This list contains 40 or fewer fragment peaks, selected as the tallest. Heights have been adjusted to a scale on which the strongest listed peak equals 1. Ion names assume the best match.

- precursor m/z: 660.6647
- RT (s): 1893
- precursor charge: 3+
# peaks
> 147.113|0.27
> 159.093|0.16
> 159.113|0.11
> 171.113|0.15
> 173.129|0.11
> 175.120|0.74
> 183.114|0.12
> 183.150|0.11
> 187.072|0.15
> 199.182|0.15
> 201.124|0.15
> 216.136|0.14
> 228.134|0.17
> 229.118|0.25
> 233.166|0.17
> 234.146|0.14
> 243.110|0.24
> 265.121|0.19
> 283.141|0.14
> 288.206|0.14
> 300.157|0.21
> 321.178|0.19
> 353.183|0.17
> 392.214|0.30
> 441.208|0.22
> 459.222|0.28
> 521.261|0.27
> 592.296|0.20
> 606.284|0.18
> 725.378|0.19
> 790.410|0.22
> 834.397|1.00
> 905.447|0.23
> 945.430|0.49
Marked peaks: {"y1 +K": 147.113, "y2 +S": 234.146, "y3 +S": 321.178, "y4 +A": 392.214, "y5 +E": 521.261, "y6 +A": 592.296, "b5": 459.222, "b6 +F": 606.284, "b8 +LD": 834.397, "b9 +A": 905.447, "y2-H2O": 216.136, "y9-NH3": 945.430, "b5-H2O": 441.208, "internal DA": 187.072, "internal LD-CO": 201.124, "internal LD": 229.118, "internal QN": 243.110, "internal LDA": 300.157}
Match: (+27.99)-SGSKAFLDALQNQAEASSK (tentative, 55%); or SGSK(+27.99)AFLDALQNQAEASSK (doubtful, 25%); or something else (doubtful, 20%)
The site of the modification is ambiguous.
Protein's organism: Homo sapiens

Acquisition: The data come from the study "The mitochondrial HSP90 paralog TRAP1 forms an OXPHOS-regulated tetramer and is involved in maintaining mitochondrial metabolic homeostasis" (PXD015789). Sampled organism(s): Homo sapiens. Experimental condition: strain: HEK293T; material: mitochondrial lysate pull-down; treatment: bait: TRAP1 ΔStrap (hyperactive ATPase). Enzymatic digestion was performed using trypsin. Fragmentation: HCD; instrument: Q Exactive.